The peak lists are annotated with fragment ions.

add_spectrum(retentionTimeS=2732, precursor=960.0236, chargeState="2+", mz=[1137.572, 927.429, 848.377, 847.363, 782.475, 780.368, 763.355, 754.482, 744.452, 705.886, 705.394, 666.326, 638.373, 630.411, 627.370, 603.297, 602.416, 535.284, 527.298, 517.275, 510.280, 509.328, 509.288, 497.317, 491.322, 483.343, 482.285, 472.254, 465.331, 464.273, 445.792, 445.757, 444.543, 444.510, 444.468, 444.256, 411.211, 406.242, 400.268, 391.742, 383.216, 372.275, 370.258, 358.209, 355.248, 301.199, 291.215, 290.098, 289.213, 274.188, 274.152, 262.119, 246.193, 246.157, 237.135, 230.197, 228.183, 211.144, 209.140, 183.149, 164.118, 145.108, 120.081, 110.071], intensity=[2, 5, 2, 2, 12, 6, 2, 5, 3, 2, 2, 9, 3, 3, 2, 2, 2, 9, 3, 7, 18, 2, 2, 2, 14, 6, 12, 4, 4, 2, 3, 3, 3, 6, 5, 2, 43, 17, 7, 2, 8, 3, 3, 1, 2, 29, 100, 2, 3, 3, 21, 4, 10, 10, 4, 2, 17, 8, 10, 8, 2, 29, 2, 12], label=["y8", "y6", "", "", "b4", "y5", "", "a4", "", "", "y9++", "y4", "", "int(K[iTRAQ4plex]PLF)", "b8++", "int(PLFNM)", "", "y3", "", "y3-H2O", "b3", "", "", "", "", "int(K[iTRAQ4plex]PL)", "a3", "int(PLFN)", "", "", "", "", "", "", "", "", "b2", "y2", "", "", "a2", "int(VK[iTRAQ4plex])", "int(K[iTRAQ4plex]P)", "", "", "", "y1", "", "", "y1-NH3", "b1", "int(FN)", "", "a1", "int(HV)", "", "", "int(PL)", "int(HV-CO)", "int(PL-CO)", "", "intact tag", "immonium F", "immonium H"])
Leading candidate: [iTRAQ4plex]-EHVK[iTRAQ4plex]PLFNMEDK[iTRAQ4plex] (confident)
Modifications: an iTRAQ 4-plex tag on the N-terminus, an iTRAQ 4-plex tag on K4 and an iTRAQ 4-plex tag on K12 | Elemental formula: C78[13C]9H139N20[15N]3O23S | Precursor error: -1.1 ppm | Matched intensity: 73% | Protein match: Bleomycin hydrolase (BLMH, Q13867) | Residues: 256-267 | Protein's organism: Homo sapiens | Measured neutral mass: 1918.033 Da | Order not shown by the fragments: P5-L6

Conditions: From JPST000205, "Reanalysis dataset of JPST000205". Organism of origin: Homo sapiens. iTRAQ 4-plex labelled peptides from HCT116 clones, SCX fractionation, reversed-phase LC-MS/MS on LTQ Orbitrap Velos with HCD (and CID) fragmentation. Experimental condition: strain: HCT116; material: cells; health: colorectal cancer; itraq mix: metastatic clone (116, 117) vs non-metastatic parent clone (114, 115). The digestion used trypsin. Acquisition was done on LTQ Orbitrap Velos.